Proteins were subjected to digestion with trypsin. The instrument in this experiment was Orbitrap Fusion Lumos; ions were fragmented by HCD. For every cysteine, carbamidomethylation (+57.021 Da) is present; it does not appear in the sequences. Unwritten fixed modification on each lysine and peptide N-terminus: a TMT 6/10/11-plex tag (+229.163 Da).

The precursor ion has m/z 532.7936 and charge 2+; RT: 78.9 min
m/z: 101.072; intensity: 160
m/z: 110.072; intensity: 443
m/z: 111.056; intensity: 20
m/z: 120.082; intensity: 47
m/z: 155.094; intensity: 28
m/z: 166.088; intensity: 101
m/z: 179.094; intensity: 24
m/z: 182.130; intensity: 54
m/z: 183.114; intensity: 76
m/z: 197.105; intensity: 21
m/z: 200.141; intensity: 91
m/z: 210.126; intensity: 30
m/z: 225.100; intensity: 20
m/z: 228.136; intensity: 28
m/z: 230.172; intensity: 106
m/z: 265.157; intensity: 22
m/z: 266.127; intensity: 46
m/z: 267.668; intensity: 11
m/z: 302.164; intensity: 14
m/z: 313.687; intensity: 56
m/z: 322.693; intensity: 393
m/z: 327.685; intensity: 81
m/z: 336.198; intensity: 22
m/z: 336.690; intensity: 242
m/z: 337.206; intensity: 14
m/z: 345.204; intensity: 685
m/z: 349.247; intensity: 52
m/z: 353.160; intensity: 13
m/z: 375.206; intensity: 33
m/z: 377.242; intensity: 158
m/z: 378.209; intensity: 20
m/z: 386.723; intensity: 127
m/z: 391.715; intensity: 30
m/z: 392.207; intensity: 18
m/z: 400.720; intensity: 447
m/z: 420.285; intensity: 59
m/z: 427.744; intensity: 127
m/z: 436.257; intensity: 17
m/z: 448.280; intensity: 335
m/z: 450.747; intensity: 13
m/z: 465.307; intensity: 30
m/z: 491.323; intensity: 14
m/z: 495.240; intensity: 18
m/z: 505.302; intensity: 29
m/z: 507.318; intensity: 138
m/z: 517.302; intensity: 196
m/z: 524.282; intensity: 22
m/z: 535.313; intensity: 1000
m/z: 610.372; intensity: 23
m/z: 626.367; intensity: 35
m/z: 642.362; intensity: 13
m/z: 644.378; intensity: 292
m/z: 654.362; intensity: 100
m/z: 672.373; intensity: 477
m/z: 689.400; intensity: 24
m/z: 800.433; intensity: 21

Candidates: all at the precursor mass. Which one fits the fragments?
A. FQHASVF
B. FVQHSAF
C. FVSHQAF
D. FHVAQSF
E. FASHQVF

The answer is FASHQVF, option E.

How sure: confident
Assigned peaks: 101.072 (imm. Q) | 110.072 (imm. H) | 120.082 (imm. F) | 166.088 (y1) | 197.105 (int. SH-CO) | 200.141 (int. QV-CO) | 225.100 (int. SH) | 228.136 (int. QV) | 230.172 (intact tag) | 265.157 (y2) | 266.127 (int. HQ) | 327.685 (b4-H2O++) | 336.690 (b4++) | 349.247 (a1) | 353.160 (int. SHQ) | 375.206 (y3-H2O) | 377.242 (b1) | 391.715 (b5-H2O++) | 392.207 (b5-NH3++) | 400.720 (b5++) | 420.285 (a2) | 448.280 (b2) | 507.318 (a3) | 517.302 (b3-H2O) | 524.282 (parent-NH3++) | 535.313 (b3) | 644.378 (a4) | 654.362 (b4-H2O) | 672.373 (b4) | 800.433 (b5)